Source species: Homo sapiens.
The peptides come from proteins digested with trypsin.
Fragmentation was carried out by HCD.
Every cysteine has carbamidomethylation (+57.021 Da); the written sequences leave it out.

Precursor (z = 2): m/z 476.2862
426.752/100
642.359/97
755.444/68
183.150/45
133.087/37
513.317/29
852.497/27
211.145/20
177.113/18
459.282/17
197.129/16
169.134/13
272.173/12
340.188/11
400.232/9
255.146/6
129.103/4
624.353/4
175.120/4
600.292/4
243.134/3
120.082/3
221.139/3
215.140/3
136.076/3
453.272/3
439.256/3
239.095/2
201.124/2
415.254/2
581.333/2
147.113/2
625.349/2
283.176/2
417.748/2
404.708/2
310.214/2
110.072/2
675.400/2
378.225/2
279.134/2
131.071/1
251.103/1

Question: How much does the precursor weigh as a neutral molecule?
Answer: 950.558 Da, calculated as (m/z − 1.00728) × 2.

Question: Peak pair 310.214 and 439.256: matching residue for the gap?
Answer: With a residue mass of 129.043, glutamate (E) matches the gap of 129.042.

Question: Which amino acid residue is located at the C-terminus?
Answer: It is arginine (R).

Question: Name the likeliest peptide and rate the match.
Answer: VPIELQPR - secure

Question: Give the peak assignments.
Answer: 175.120 (y1) | 272.173 (y2) | 400.232 (y3) | 513.317 (y4) | 642.359 (y5) | 755.444 (y6) | 378.225 (y6^2) | 852.497 (y7) | 426.752 (y7^2) | 197.129 (b2) | 310.214 (b3) | 439.256 (b4) | 255.146 (y2-17) | 624.353 (y5-18) | 417.748 (y7-18^2) | 169.134 (a2) | 183.150 (int PI-28) | 211.145 (int PI) | 215.140 (int IE-28) | 243.134 (int IE) | 340.188 (int PIE) | 453.272 (int PIEL) | 581.333 (int PIELQ)